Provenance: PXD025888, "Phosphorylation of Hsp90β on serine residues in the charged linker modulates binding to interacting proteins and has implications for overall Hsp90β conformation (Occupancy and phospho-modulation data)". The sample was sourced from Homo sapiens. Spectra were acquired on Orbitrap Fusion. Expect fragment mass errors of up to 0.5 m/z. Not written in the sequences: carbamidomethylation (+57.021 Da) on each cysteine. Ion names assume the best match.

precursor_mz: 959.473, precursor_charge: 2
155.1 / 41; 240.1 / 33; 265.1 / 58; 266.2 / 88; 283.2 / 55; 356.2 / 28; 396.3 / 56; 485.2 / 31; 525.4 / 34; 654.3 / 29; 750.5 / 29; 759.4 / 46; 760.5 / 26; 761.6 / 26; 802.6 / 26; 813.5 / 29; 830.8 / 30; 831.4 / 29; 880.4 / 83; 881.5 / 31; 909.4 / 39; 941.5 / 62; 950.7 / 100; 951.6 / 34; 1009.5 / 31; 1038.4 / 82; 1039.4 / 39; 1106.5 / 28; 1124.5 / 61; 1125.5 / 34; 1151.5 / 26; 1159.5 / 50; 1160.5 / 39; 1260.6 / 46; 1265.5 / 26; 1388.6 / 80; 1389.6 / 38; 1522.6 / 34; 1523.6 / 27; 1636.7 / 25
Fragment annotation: 155.1 is y1 +K(+8) | 283.2 is y2 +Q | 396.3 is y3 +L | 525.4 is y4 +E | 654.3 is y5 +E | 880.4 is y7 +PE | 1009.5 is y8 +E | 1124.5 is y9 +D | 1260.6 is y10 +K(+8) | 1388.6 is y12 +GA | 802.6 is y14^2+ +SQ | 830.8 is y15^2+ +G | 909.4 is b10 | 1038.4 is b11 +E | 1522.6 is b15 | 265.1 is y2-H2O | 266.2 is y2-NH3 | 1106.5 is y9-H2O | 240.1 is b3-H2O | 950.7 is prec-H2O^2+ | 881.5 is y7 isotope | 1039.4 is b11 isotope | 1125.5 is y9 isotope | 1389.6 is y12 isotope | 1523.6 is b15 isotope
Likeliest peptide: GSLGSQGAK(+8)DEPEEELQK(+8)
Match confidence: 99%
PTMs: a heavy SILAC label on K9 and a heavy SILAC label on K18 | Measured neutral mass: 1916.931 Da | Order not fixed by the main ion series: G1-L3, S5-Q6, G7-A8, P12-E13